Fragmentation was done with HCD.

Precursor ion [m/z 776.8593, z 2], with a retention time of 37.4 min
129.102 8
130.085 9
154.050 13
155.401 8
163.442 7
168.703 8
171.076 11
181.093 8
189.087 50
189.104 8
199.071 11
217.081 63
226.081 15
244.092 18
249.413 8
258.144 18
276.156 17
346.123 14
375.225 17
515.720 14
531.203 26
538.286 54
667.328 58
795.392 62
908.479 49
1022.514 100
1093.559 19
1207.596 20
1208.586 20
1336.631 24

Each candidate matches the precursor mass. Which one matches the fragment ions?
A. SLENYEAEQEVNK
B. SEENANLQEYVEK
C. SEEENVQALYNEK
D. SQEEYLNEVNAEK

Option B. Matches (b and y ions) = 0 for A, 13 for B, 5 for C and 2 for D.

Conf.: confident, 99%
Assigned peaks: 276.156 -> y2; 375.225 -> y3; 538.286 -> y4; 667.328 -> y5; 795.392 -> y6; 908.479 -> y7; 1022.514 -> y8; 1093.559 -> y9; 1207.596 -> y10; 1336.631 -> y11; 217.081 -> b2; 346.123 -> b3; 531.203 -> b5; 129.102 -> y1-H2O; 130.085 -> y1-NH3; 258.144 -> y2-H2O; 199.071 -> b2-H2O; 189.087 -> a2; 226.081 -> internal-EN-H2O; 244.092 -> internal-EN